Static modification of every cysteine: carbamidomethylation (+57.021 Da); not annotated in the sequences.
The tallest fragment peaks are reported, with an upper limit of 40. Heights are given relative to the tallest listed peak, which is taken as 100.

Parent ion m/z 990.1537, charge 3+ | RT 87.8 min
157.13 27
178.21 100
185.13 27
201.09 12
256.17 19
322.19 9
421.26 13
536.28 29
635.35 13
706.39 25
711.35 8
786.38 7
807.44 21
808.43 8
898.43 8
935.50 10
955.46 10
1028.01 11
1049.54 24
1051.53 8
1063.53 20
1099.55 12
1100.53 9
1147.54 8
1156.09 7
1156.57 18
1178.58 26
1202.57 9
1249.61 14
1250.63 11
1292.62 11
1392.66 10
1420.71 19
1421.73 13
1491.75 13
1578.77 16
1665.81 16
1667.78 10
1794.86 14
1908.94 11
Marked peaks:
322.19  y2
421.26  y3
536.28  y4
635.35  y5
706.39  y6
807.44  y7
935.50  y8
1049.54  y9
1178.58  y10
1420.71  y11
1491.75  y12
1578.77  y13
1665.81  y14
1794.86  y15
1028.01  y17^2
1063.53  y18^2
1156.09  y20^2
1292.62  y22^2
1392.66  y24^2
185.13  b2
256.17  b3
1147.54  y20-17^2
1156.57  b11-18
157.13  a2
201.09  internal-AE
Ranking:
  ALAESWNAAFLESSAK[+114.0429]ENQTAVDVFR | secure
Explained intensity: 64%; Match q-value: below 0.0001; Protein match: GTP-binding protein Rheb (RHEB, Q15382); Position in protein: 136-161; Measured neutral mass: 2967.439 Da

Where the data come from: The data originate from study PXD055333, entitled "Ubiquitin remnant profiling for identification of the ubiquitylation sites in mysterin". Organism: Homo sapiens. Protease used: trypsin. These are HCD spectra acquired on Orbitrap Fusion Lumos.